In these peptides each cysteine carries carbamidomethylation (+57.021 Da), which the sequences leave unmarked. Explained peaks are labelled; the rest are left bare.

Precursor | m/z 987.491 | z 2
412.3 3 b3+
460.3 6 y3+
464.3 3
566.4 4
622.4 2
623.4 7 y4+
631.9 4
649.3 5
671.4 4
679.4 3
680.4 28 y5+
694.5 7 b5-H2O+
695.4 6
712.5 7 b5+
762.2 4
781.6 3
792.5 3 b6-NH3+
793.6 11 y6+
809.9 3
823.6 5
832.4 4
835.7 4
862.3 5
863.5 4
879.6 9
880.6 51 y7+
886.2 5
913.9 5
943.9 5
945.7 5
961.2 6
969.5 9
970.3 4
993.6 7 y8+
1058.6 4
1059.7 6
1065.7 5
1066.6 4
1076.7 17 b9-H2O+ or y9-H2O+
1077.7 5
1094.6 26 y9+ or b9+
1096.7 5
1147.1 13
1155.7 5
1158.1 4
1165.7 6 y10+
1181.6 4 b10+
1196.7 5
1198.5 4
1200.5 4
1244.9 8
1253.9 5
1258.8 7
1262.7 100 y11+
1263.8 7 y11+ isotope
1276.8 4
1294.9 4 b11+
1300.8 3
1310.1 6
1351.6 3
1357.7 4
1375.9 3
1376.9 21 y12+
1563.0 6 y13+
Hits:
1. FYTWNPATLSIGYFQR(+10) (prob. 99%)
Explained intensity: 59%
Protein: Octanoyltransferase LipM (lipM, A0A0H3K8B7)
Location: 40-55
Stretches of unproven order: F1-T3, A7-T8, F14-R16

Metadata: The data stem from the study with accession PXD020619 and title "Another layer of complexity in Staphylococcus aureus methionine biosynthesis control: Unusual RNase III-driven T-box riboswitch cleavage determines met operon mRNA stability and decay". Taxonomy: Staphylococcus aureus subsp. aureus str. Newman. Conditions of this sample: strain: Newman; material: cells; medium: chemically defined medium without methionine; treatment: methionine addition after methionine deprivation; dose: 10 mM methionine. The protease here was trypsin. Expect fragment mass errors of up to 0.5 m/z.